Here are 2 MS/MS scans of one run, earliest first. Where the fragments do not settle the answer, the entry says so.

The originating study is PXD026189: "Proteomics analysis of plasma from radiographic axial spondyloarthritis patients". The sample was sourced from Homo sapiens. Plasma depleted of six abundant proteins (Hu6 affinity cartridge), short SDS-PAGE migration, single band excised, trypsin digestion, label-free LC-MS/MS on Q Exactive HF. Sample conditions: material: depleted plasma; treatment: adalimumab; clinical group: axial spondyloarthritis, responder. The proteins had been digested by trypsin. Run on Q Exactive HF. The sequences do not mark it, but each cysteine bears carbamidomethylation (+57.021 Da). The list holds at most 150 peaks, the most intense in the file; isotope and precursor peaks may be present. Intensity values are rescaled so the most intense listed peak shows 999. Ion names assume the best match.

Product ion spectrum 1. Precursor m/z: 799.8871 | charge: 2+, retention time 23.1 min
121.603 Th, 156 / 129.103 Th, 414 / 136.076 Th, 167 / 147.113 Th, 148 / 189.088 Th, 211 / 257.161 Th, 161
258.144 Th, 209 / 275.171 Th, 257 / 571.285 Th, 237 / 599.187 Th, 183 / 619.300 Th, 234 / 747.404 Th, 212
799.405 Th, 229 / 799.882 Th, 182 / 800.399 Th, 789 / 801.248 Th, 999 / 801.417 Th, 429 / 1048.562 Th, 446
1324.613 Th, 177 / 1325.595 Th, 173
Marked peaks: -
Proposed sequence: none found

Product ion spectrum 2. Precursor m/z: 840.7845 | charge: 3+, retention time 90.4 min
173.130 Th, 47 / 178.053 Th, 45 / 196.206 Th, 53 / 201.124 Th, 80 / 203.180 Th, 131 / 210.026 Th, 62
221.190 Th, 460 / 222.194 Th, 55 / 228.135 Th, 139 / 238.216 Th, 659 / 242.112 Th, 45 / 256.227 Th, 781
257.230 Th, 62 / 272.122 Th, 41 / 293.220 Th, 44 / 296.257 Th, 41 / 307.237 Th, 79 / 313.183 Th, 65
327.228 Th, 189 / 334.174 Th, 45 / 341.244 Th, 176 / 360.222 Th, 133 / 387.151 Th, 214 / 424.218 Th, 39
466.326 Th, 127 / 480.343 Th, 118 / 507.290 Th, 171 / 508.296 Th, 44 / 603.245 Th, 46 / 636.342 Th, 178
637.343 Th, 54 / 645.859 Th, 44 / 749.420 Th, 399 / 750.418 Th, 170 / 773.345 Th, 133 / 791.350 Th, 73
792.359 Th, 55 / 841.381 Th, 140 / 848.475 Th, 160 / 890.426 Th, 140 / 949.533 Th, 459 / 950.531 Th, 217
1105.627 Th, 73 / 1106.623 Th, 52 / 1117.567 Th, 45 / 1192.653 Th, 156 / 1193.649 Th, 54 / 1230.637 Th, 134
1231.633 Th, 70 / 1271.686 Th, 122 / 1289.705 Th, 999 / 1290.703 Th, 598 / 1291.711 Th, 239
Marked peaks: -
Proposed sequence: no reliable match
Seems to contain ions of: VDDGVASFVLNLPSGVTVLEFNVK [z=3] - y3 360.22, b4 387.15, y4 507.29, y6 749.42, b9 890.43, y8 949.53, y10 1105.63, y11 1192.65, b12 1230.64, y12 1289.71